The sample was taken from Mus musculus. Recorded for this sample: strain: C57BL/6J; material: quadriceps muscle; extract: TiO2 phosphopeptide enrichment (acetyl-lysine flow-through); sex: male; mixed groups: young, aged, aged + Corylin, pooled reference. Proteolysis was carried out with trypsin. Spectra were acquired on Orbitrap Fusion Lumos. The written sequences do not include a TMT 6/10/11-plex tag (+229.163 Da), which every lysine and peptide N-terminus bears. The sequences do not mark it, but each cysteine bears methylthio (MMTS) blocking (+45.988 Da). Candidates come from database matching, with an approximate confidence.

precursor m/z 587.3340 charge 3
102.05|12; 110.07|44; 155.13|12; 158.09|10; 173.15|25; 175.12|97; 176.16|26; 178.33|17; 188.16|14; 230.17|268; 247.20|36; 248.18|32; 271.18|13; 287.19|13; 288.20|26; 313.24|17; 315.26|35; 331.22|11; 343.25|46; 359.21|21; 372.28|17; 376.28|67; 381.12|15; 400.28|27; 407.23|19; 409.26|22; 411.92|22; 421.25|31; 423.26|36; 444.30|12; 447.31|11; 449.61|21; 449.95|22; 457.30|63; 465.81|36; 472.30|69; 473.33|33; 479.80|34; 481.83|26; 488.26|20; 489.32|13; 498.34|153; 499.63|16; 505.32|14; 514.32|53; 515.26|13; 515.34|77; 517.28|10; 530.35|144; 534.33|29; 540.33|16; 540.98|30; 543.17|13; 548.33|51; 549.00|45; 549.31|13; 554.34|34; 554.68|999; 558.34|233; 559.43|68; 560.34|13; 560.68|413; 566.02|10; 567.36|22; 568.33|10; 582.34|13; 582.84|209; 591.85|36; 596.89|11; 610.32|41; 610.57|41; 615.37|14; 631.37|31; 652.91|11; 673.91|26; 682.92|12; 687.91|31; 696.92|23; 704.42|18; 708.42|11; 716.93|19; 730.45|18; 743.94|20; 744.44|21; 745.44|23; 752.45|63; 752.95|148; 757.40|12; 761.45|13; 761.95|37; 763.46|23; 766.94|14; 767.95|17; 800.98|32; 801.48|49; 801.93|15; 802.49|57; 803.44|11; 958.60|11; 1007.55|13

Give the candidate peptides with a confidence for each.
1) EEKIHS(ph)PIIR	99%

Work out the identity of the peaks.
E immonium 102.05
H immonium 110.07
y1-NH3 158.09
y1 175.12
cleaved tag 230.17
y2-NH3 271.18
y2 288.20
a1 331.22
b1 359.21
b3^2 423.26
b4^2 479.80
b2 488.26
y4 498.34
b5^2 548.33
prec-H3PO4^3 554.68
y5-H3PO4 567.36
b6-H3PO4^2 582.84
b7-H3PO4^2 631.37
b8-H3PO4^2 687.91
y6-H3PO4 704.42
b4 958.60